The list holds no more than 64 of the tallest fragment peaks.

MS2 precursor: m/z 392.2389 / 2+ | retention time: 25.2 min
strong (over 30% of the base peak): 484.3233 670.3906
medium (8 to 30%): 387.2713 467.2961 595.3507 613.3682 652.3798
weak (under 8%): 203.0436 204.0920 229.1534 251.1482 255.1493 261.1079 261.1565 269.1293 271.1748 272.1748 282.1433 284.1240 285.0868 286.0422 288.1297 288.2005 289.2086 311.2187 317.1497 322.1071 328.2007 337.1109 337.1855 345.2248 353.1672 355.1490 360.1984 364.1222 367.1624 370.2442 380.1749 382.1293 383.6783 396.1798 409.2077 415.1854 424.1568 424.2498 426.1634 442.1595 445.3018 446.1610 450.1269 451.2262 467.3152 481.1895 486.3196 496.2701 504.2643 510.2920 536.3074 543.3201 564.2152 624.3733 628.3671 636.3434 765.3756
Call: LGEPVIR (0.80); else LGEPVLR (0.20)
Peak labels, taking the likeliest candidate: y2 288.2005, y3 387.2713, y4 484.3233, y5 613.3682, y6 670.3906, b5 496.2701, y2-NH3 271.1748, y3-NH3 370.2442, y4-NH3 467.2961, y5-H2O 595.3507, y6-H2O 652.3798, b3-H2O 282.1433, internal-GEP 284.1240

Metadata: The biological material was derived from Caulobacter vibrioides NA1000. Sample conditions: strain: NA1000; material: whole cells. Protein digestion was performed with trypsin. The mass spectrometer was timsTOF Pro.